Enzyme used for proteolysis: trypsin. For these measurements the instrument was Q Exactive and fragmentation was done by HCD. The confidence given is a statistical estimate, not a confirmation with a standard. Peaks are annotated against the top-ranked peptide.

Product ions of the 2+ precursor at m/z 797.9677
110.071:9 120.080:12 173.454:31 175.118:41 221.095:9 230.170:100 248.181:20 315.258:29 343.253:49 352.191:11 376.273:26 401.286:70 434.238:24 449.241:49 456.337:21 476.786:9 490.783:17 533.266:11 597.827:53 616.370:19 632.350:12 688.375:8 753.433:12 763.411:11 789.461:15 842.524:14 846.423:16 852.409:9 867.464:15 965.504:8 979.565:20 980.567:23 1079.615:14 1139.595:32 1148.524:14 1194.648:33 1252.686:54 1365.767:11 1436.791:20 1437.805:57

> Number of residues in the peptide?
The peptide has 11 residues.

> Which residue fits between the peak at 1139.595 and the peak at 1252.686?
Peak-to-peak difference 113.091; matches leucine or isoleucine (L/I), residue mass 113.084.

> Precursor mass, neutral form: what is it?
1593.921 Da, the result of (m/z minus 1.00728) times 2.

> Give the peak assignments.
y1 +R: 175.118
y3 +LL: 401.286
y8: 979.565
y9 +C[Carbamidomethyl]: 1139.595
y10 +I: 1252.686
b1 +[TMT6plex]-I: 343.253
b2 +I: 456.337
b3 +C[Carbamidomethyl]: 616.370
b4 +H: 753.433
b5 +N: 867.464
b5++: 434.238
b6++ +L: 490.783
b7 +V: 1079.615
b8 +D: 1194.648
b8++: 597.827
a1: 315.258
p-NH3++: 789.461
imm(H): 110.071
whole tag: 230.170
y8 isotope: 980.567

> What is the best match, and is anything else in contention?
[TMT6plex]-IIC[Carbamidomethyl]HNLVDLLR - 0.99

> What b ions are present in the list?
b1, b2, b3, b4, b5, b6, b7 and b8.

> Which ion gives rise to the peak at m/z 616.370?
Peak at m/z 616.370, assigned b3: the first 3 residues (IIC), charge 1+.

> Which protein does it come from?
Protein REDUCED CHLOROPLAST COVERAGE 1 (REC1, F4HS99), residues 240 to 250 (other genes whose proteins hold it: 4).